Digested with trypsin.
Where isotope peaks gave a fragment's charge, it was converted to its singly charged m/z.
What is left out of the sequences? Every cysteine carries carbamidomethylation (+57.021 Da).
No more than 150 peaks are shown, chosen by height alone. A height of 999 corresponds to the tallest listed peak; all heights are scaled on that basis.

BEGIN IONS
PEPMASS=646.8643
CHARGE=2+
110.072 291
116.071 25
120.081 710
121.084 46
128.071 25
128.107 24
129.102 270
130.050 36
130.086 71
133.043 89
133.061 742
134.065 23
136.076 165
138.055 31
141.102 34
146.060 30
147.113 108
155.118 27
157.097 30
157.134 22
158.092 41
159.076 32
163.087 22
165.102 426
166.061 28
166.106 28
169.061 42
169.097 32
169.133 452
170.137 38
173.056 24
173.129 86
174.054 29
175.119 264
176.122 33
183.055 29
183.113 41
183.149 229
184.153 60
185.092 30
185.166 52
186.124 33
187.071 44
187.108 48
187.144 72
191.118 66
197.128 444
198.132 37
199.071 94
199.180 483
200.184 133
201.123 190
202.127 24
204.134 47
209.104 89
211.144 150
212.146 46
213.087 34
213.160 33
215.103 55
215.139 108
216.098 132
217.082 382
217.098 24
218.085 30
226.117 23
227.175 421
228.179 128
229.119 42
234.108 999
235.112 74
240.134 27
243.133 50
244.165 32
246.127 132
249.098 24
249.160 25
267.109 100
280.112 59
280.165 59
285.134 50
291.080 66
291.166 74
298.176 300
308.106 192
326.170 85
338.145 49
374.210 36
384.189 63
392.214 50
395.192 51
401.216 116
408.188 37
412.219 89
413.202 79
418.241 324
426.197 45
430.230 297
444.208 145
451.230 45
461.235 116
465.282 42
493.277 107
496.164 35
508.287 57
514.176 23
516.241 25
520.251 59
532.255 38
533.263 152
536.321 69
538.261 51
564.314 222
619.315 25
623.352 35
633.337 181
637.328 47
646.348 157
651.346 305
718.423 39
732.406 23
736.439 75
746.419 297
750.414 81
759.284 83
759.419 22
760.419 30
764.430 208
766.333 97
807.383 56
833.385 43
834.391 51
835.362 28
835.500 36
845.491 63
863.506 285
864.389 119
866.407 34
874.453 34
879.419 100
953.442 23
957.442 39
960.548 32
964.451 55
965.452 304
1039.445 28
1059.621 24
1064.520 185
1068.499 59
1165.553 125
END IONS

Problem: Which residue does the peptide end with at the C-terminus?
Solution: It is asparagine (N).

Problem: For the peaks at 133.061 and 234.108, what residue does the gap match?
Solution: Subtraction gives 101.047, which matches the residue mass of threonine (T) (101.048).

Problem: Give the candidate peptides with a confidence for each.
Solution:
1) LLEHASIVPVTN | firm, 99%

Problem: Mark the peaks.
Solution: 234.108 = y2+; 133.061 = y1+; 199.180 = a2+; 227.175 = b2+; 217.082 = y2-NH3+; 651.346 = b6+; 298.176 = PVT internal; 430.230 = y4+; 746.419 = b7-H2O+; 110.072 = imm H; 863.506 = b8+; 564.314 = b5+; 764.430 = b7+; 633.337 = b6-H2O+; 200.184 = a2+ 13C; 216.098 = y2-H2O+; 228.179 = b2+ 13C; 493.277 = b4+; 412.219 = y4-H2O+; 413.202 = y4-NH3+; 736.439 = a7+; 235.112 = y2+ 13C; 536.321 = a5+; 845.491 = b8-H2O+; 280.165 = PVT-H2O internal; 338.145 = EHA internal; 451.230 = LEHA internal; 465.282 = a4+; 835.500 = a8+; 623.352 = a6+; 960.548 = b9+; 218.085 = y2-NH3+ 13C; 1059.621 = b10+; 134.065 = y1+ 13C

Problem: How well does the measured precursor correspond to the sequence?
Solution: The calculated value is m/z 646.8641, and the resulting error is +0.3 ppm.

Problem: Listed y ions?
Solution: y1, y2 and y4.

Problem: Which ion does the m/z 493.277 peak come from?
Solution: m/z 493.277 is assigned as b4+, that is, the first 4 residues (LLEH), charge 1+.